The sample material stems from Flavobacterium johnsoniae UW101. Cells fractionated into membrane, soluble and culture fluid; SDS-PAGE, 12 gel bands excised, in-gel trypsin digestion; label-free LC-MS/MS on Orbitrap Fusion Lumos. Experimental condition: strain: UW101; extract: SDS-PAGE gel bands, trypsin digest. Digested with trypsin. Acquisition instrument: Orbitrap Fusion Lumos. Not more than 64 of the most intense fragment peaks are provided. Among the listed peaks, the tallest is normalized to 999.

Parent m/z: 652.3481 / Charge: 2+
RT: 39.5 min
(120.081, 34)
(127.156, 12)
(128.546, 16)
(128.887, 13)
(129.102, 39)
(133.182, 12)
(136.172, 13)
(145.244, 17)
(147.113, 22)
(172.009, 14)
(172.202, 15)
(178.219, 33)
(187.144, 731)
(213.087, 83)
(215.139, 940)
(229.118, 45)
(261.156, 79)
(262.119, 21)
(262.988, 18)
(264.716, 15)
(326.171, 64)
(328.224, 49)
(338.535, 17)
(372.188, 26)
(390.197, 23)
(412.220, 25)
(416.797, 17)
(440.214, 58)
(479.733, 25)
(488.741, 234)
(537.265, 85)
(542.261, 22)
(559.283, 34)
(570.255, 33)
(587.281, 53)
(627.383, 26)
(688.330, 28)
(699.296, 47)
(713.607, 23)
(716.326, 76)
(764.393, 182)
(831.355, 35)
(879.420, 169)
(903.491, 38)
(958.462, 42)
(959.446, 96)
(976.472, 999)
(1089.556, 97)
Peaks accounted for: 976.472 y8+, 215.139 b2+, 187.144 a2+, 488.741 y8++, 764.393 y6+, 879.420 y7+, 1089.556 y9+, 959.446 y8-NH3+, 537.265 y4+, 213.087 int PD, 261.156 y2+, 716.326 int PDLNFE, 326.171 int IPD, 440.214 y7++, 587.281 int PDLNF, 328.224 b3+, 229.118 int DL, 958.462 y8-H2O+, 129.102 y1-H2O+, 120.081 imm F, 372.188 y3-H2O+, 479.733 y8-H2O++, 390.197 y3+, 147.113 y1+, 262.119 int NF
Rank 1: TLIPDLNFENK (prob. 99%)
Modifications: none | Formula: C59H94N14O19 | Share of listed intensity explained: 89% | Bond coverage: 8 of 10 | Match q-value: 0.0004 | Protein: Secretion system C-terminal sorting domain-containing protein (Fjoh_1188, A5FKP5) | Taxon: Flavobacterium johnsoniae | Order not shown by the fragments: T1-L2, L6-N7